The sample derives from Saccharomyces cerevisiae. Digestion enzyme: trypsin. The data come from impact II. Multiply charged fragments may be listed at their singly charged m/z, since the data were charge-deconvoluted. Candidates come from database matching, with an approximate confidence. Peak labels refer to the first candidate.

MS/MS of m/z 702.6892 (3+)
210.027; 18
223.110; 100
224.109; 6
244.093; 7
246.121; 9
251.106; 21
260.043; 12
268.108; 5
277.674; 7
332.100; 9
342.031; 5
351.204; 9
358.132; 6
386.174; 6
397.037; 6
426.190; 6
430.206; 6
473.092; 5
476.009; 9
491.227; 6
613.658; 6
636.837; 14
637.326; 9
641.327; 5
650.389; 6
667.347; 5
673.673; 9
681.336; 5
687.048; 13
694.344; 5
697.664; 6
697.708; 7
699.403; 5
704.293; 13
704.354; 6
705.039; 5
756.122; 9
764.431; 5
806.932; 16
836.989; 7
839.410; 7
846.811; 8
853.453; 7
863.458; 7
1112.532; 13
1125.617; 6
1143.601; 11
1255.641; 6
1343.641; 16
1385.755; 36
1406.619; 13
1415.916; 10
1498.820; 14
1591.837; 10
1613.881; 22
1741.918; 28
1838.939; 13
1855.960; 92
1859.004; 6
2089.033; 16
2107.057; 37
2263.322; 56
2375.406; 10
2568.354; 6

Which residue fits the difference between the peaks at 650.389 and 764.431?
That is a gap of 114.042, so it matches asparagine (N) (residue mass 114.043).

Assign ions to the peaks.
223.110 a2, 244.093 internal NE, 251.106 b2, 351.204 y3, 636.837 y11^2, 650.389 y6, 704.293 b6-NH3, 764.431 y7, 806.932 y14^2, 1125.617 y10-H2O, 1143.601 y10, 1255.641 y11-NH3, 1385.755 y12, 1498.820 y13, 1741.918 y15, 1838.939 y16-NH3, 1855.960 y16

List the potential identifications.
SYNENLLEEHLNSLVGFK, probability 99%

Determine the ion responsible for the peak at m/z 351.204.
Identity of m/z 351.204: y3 - the last 3 residues (GFK), charge 1+.

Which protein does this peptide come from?
Putative mitochondrial translation system component PET127 (PET127, P32606), residues 615 to 632.

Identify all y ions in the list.
y3, y6, y7, y10, y11, y12, y13, y14, y15 and y16.

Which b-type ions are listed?
b2.